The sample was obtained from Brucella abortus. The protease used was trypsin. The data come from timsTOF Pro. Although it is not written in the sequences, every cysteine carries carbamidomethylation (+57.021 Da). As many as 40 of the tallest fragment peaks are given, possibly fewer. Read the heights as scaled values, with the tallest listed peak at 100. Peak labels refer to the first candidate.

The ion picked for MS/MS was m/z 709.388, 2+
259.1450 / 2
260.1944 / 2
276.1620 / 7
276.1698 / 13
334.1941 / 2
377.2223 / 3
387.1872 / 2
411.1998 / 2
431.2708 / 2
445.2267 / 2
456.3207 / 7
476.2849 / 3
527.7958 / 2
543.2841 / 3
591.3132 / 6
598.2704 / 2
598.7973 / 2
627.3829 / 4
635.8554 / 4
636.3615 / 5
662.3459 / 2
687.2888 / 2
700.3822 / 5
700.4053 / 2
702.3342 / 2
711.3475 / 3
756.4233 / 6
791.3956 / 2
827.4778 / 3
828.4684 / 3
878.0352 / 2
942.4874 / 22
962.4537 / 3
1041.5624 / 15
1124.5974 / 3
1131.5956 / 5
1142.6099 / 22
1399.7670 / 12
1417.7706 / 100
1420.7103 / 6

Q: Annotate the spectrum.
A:
ion	m/z
y2	260.1944
y4	456.3207
y6	627.3829
y7	756.4233
y8	827.4778
y9	942.4874
y10	1041.5624
y11	1142.6099
y12++	635.8554
b2	276.1698
b3	377.2223
b4	476.2849
b5	591.3132
b6	662.3459
b7	791.3956
b9	962.4537
y11-H2O	1124.5974
b2-NH3	259.1450
parent-H2O++	700.3822
parent	1417.7706
int TVDA	387.1872
y12++ M+1	636.3615

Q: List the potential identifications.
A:
- FKTVDAEGNPVLK: 0.99

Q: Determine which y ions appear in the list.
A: y2, y4, y6, y7, y8, y9, y10, y11 and y12.

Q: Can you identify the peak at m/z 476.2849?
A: The identity of the m/z 476.2849 peak is b4: the first 4 residues (FKTV), charge 1+.

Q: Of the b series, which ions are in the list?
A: b2, b3, b4, b5, b6, b7 and b9.

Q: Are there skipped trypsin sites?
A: The missed-cleavage count is 1, with no cut after K2.